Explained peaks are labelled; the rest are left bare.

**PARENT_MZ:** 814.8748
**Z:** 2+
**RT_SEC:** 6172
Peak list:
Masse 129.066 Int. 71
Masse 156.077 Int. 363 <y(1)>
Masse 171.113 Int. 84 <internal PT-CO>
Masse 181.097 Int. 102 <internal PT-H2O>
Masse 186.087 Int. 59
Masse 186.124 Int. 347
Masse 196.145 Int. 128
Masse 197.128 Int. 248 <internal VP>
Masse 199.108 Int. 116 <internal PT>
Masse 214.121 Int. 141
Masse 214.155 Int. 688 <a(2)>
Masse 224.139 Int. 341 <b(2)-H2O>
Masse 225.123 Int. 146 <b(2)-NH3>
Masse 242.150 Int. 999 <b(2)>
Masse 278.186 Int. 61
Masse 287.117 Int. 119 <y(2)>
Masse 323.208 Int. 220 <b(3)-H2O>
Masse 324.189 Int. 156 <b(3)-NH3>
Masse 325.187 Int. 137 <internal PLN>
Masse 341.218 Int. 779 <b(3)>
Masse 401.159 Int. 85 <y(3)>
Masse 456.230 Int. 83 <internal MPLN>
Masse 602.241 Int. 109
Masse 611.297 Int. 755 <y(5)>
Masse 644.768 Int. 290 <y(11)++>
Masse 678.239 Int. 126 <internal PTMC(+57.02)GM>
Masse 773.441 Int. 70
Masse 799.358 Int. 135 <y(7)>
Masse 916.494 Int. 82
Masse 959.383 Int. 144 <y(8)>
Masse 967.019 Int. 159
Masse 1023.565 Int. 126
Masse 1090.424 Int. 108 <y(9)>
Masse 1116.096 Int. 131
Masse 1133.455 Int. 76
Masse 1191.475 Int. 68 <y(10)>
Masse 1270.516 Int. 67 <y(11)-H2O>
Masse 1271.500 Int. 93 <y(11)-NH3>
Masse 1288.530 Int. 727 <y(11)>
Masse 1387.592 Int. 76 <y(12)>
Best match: QLVPTMC(+57.02)GMPLNMH (confidence 99%)
Modifications: carbamidomethylation on C7 | Elemental formula: C68H113N19O19S4 | Calculated monoisotopic mass: 1627.7343 Da | Share of listed intensity explained: 82% | Protein's organism: Nematostella vectensis | Neutral mass: 1627.735 Da | Peptide ends: one end was not made by the enzyme | Order taken from the database: Q1-L2, G8-M9, P10-L11

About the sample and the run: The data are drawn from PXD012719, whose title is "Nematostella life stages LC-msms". The sample analysed here came from Nematostella vectensis. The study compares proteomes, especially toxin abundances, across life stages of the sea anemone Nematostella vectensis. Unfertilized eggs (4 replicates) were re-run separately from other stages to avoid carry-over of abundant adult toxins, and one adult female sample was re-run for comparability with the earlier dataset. Digestion enzyme: trypsin. Fragmentation was carried out by HCD, with Q Exactive as the instrument.